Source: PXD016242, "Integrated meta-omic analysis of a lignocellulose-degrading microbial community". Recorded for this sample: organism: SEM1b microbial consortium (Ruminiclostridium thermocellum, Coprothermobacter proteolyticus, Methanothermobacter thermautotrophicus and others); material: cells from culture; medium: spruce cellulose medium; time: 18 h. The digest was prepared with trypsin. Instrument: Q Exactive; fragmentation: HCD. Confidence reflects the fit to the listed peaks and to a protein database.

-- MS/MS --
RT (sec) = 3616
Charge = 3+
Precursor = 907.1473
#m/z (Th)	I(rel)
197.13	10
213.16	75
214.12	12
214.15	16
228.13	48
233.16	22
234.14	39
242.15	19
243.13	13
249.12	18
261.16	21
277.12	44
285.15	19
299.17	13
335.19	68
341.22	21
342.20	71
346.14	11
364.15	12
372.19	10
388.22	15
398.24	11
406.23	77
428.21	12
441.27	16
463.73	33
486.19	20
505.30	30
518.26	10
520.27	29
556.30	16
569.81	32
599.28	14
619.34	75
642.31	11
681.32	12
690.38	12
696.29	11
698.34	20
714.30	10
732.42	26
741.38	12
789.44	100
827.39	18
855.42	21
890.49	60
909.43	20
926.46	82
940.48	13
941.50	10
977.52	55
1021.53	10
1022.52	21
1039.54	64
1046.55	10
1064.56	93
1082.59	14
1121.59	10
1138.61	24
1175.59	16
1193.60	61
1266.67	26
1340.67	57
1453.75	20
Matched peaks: 234.14 is y2, 335.19 is y3, 406.23 is y4, 505.30 is y5, 619.34 is y6, 732.42 is y7, 789.44 is y8, 890.49 is y9, 977.52 is y10, 1064.56 is y11, 1193.60 is y12, 1340.67 is y13, 1453.75 is y14, 213.16 is b2, 342.20 is b3, 441.27 is b4, 556.30 is b5, 741.38 is b7, 855.42 is b8, 926.46 is b9, 1039.54 is b10, 1138.61 is b11, 1266.67 is b12, 388.22 is y4-H2O, 1046.55 is y11-H2O, 1175.59 is y12-H2O, 909.43 is b9-NH3, 1021.53 is b10-H2O, 1022.52 is b10-NH3, 1121.59 is b11-NH3, 214.12 is int NV, 214.15 is int QL-CO, 228.13 is int VQ, 233.16 is int LF-CO, 242.15 is int QL, 243.13 is int LE, 249.12 is int FE-CO, 261.16 is int LF, 277.12 is int FE, 285.15 is int GIN, 299.17 is int NAL, 341.22 is int LVQ, 346.14 is int FES-H2O, 364.15 is int FES, 398.24 is int NALV, 518.26 is int QLFE
Call: VLEVDGQNALVQLFESSTGINVATSK (0.99)
Modifications: none | Calculated monoisotopic mass: 2718.4076 Da | Precursor error: +4.6 ppm | Intensity explained: 85% | Cleavages seen: 22 of 25 | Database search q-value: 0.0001 | Protein match: V-type ATP synthase beta chain (atpB, A3DHP1) | Order not fixed by the main ion series: V1-L2, G6-Q7, S25-K26